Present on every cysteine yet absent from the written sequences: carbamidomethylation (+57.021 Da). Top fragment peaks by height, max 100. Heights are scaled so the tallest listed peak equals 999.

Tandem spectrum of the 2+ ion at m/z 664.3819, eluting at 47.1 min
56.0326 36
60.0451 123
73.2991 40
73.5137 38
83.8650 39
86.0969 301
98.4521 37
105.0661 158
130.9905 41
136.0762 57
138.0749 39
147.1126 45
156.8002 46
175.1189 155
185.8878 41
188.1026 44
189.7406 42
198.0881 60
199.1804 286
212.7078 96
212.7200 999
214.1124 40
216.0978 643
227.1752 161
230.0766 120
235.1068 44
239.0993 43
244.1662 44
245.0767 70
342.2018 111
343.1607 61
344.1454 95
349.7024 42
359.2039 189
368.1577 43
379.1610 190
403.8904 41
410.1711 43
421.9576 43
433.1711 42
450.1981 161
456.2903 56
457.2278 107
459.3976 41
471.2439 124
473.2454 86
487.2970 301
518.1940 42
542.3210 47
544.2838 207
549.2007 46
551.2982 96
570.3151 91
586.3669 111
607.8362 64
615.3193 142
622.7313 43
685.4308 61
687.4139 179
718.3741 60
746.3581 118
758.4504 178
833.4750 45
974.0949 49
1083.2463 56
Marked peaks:
- 175.1189: y1
- 487.2970: y4
- 586.3669: y5
- 687.4139: y6
- 758.4504: y7
- 551.2982: y10++
- 607.8362: y11++
- 227.1752: b2
- 342.2018: b3
- 471.2439: b4
- 570.3151: b5
- 199.1804: a2
- 542.3210: a5
- 344.1454: DEV internal
- 457.2278: LDEV internal
- 60.0451: Imm-S
- 86.0969: Imm-L/I
Proposed peptides:
1. ILDEVATVPSKR | 99%
Elemental formula: C58H102N16O19
Monoisotopic mass: 1326.7507 Da
Mass error: -1.1 ppm
Intensity explained: 35%
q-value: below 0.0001
Organism: Cryptococcus neoformans
Order not shown by the fragments: P9-K11
Likely co-fragmented peptide: SQYAMMAANPSR (2+), giving b2 216.0978, y3 359.2039, b3 379.1610, b4 450.1981, y4 473.2454, y5 544.2838, y6 615.3193, y7 746.3581

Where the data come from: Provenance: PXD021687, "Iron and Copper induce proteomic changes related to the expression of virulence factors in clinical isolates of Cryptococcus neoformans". organism=Cryptococcus neoformans VNI. The study asks how combined iron and copper exposure changes the cytoplasmic proteome of two clinical isolates of Cryptococcus neoformans var. grubii VNI with high and low pathogenicity. Each isolate was grown in minimal medium with or without 50 µM iron plus 500 µM copper, in four biological replicates, and the conditions were compared by label-free quantitative proteomics. Sample conditions: strain: clinical isolate 2807 (VNI); material: cytoplasmic protein extract of yeast cells; medium: minimal medium. Proteolysis was carried out with trypsin. Measurements were performed with Q Exactive HF as the instrument.